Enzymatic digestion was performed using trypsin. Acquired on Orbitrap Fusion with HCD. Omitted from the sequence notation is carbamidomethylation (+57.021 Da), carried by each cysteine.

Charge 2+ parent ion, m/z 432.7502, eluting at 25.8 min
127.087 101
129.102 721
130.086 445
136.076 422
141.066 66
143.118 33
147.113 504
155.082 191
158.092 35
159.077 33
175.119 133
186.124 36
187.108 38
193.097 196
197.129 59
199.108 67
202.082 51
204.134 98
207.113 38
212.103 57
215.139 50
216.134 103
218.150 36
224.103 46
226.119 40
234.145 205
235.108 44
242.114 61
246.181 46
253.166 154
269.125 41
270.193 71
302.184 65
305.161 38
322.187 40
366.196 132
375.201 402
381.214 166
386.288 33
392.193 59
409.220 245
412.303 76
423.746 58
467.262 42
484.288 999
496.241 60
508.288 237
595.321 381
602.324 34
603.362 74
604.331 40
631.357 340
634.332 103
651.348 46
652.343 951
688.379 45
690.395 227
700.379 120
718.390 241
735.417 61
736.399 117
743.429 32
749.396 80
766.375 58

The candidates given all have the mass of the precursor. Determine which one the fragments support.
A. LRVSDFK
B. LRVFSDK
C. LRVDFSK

Best fit: C
Counting the matched b and y ions gives 4 for A, 6 for B and 8 for C.

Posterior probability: 99%
Ion assignments:
m/z 129.102: y1-H2O
m/z 130.086: y1-NH3
m/z 147.113: y1
m/z 216.134: y2-H2O
m/z 234.145: y2
m/z 253.166: b2-NH3
m/z 270.193: b2
m/z 381.214: y3
m/z 423.746: precursor-H2O^2
m/z 467.262: b4-NH3
m/z 484.288: b4
m/z 496.241: y4
m/z 603.362: a5
m/z 631.357: b5
m/z 690.395: a6
m/z 700.379: b6-H2O
m/z 718.390: b6
Another precursor seems to contribute: GGPGSVSFR, charge 2, m/z 432.22; its peaks: y1 175.119, b3 212.103, b4 269.125, y2 322.187, y3 409.220, y4 508.288, y5 595.321, y6 652.343, y7 749.396